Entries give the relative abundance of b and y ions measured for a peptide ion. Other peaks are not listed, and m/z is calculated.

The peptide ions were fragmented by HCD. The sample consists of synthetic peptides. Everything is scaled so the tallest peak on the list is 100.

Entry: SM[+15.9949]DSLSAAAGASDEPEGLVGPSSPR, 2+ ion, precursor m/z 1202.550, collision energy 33
175.119|11 = y1,
235.075|28 = b2,
272.172|26 = y2,
350.102|28 = b3,
359.204|11 = y3,
437.134|32 = b4,
543.289|28 = y5,
550.218|13 = b5,
600.310|100 = y6,
699.378|29 = y7,
869.484|31 = y9,
1095.579|86 = y11,
1224.622|52 = y12,
1339.649|13 = y13,
1426.681|36 = y14,
1497.718|17 = y15,
1554.740|85 = y16,
1625.777|49 = y17,
1696.814|40 = y18,
1767.851|29 = y19,
1854.883|23 = y20

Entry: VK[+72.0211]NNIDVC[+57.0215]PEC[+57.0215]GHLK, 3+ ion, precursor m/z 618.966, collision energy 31
147.113|76 = y1,
260.197|20 = y2,
300.192|72 = b2,
321.184|13 = b5++,
378.698|14 = b6++,
414.235|27 = b3,
420.705|12 = y7++,
454.277|19 = y4,
500.721|17 = y8++,
528.278|76 = b4,
550.255|5 = y9++,
641.362|38 = b5,
721.332|19 = y12++,
756.389|100 = b6,
778.353|10 = y13++,
798.351|2 = b13++,
840.403|4 = y7,
855.457|10 = b7,
878.411|14 = y14++,
1099.502|2 = y9

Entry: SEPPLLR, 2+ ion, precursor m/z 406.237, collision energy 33
175.119|38 = y1,
217.082|10 = b2,
249.674|19 = y4++,
288.203|100 = y2,
298.200|30 = y5++,
401.287|7 = y3,
498.340|73 = y4,
595.393|60 = y5

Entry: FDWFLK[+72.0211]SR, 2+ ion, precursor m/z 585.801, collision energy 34
175.119|38 = y1,
262.151|14 = y2,
263.103|15 = b2,
449.182|13 = b3,
462.267|36 = y3,
575.351|81 = y4,
722.420|100 = y5,
908.499|56 = y6,
1023.526|31 = y7

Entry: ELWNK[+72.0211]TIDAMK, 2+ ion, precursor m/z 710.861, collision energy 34
147.113|56 = y1,
243.134|43 = b2,
278.153|31 = y2,
349.190|37 = y3,
372.190|6 = b5++,
429.213|3 = b3,
439.736|5 = y7++,
464.217|45 = y4,
543.256|3 = b4,
577.301|35 = y5,
678.349|88 = y6,
743.372|5 = b5,
878.465|68 = y7,
992.508|100 = y8,
1143.568|6 = b9,
1178.587|42 = y9

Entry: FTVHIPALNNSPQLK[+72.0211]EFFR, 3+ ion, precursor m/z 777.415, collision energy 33
175.119|41 = y1,
243.129|8 = b4++,
249.123|5 = b2,
322.187|8 = y2,
469.256|12 = y3,
485.251|31 = b4,
568.809|27 = y8++,
598.335|40 = b5,
612.325|6 = y9++,
766.425|14 = b7,
798.414|33 = y5,
879.509|8 = b8,
911.499|33 = y6,
993.552|10 = b9,
1039.557|13 = y7,
1136.610|100 = y8,
1194.627|10 = b11,
1223.642|10 = y9

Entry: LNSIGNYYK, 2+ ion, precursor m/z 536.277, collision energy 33
147.113|16 = y1,
228.134|45 = b2,
310.176|29 = y2,
315.166|19 = b3,
379.198|1 = y6++,
473.239|16 = y3,
587.282|8 = y4,
644.304|100 = y5,
757.388|27 = y6,
844.420|78 = y7,
958.463|38 = y8